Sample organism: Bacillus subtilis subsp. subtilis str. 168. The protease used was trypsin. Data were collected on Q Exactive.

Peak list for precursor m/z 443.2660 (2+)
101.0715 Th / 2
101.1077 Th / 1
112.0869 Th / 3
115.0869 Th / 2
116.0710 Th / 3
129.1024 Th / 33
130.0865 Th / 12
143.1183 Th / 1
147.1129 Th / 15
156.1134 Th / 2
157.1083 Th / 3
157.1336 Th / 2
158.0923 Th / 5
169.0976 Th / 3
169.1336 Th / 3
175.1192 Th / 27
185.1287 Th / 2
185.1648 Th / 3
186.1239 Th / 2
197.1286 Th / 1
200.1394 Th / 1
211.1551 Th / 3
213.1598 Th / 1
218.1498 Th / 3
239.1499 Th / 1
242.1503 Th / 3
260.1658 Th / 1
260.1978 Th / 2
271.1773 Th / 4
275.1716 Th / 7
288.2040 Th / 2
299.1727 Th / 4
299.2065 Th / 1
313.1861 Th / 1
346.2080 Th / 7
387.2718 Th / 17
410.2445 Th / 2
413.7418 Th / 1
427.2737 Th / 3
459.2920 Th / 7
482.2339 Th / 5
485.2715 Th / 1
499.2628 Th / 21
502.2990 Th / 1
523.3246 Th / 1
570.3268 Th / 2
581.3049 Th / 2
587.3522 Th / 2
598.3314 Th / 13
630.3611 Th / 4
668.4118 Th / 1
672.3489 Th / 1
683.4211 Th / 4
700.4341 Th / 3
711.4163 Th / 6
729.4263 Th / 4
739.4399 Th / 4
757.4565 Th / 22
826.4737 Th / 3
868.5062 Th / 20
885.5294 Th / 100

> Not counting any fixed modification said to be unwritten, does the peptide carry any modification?
No, none.

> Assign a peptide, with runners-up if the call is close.
RVQDVIR
Confidence: very high
Other contenders: none found

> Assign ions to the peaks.
175.1192,y1
288.2040,y2
387.2718,y3
502.2990,y4
630.3611,y5
729.4263,y6
499.2628,b4
598.3314,b5
711.4163,b6
157.1083,y1-H2O
158.0923,y1-NH3
271.1773,y2-NH3
485.2715,y4-NH3
239.1499,b2-NH3
482.2339,b4-NH3
581.3049,b5-NH3
683.4211,a6
885.5294,precursor
101.0715,imm(Q)
112.0869,imm(R-NH3)

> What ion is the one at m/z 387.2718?
mz=387.2718; ion=y3; description=the last 3 residues (VIR), charge 1+

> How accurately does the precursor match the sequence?
The mass error is -2.0 ppm, as the calculated m/z is 443.2669.